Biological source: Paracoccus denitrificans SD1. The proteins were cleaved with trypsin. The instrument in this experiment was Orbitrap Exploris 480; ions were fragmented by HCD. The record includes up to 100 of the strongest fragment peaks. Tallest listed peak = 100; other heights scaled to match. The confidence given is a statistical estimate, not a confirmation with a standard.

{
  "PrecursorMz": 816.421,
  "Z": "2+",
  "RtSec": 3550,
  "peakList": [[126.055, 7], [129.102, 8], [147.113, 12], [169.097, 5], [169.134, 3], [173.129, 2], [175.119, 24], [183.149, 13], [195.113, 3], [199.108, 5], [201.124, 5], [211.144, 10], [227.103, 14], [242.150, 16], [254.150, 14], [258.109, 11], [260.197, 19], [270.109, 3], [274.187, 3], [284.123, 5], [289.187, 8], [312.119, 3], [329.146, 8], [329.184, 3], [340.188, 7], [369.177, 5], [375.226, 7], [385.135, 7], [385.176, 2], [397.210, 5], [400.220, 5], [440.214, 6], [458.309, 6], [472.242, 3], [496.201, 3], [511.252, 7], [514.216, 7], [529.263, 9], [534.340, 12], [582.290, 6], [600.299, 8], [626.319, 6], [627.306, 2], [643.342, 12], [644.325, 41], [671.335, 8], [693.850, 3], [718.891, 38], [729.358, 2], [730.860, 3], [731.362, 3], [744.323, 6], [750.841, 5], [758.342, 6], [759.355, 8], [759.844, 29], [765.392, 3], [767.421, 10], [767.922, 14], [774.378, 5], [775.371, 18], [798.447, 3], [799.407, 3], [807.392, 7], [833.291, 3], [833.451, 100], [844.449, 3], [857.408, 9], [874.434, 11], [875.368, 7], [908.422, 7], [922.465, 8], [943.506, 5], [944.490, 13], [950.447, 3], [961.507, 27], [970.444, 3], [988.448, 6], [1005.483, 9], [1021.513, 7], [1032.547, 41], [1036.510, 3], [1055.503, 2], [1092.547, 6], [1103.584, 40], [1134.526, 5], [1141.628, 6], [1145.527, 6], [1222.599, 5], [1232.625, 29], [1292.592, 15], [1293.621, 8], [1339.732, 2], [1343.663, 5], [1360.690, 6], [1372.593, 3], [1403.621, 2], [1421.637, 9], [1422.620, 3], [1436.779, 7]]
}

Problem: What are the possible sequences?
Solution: ASLQEAAQPSDFIVR, high

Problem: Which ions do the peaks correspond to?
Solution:
175.119,y1
254.150,b3-H2O
274.187,y2
329.146,internal-QEA
329.184,internal-SLQ
400.220,b4
511.252,b5-H2O
529.263,b5
534.340,y4
582.290,b6-H2O
600.299,b6
643.342,a7
671.335,b7
833.451,y7
943.506,y8-H2O
944.490,y8-NH3
961.507,y8
1032.547,y9
1103.584,y10
1232.625,y11
1343.663,y12-NH3
1360.690,y12

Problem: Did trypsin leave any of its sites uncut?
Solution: Missed sites: 0.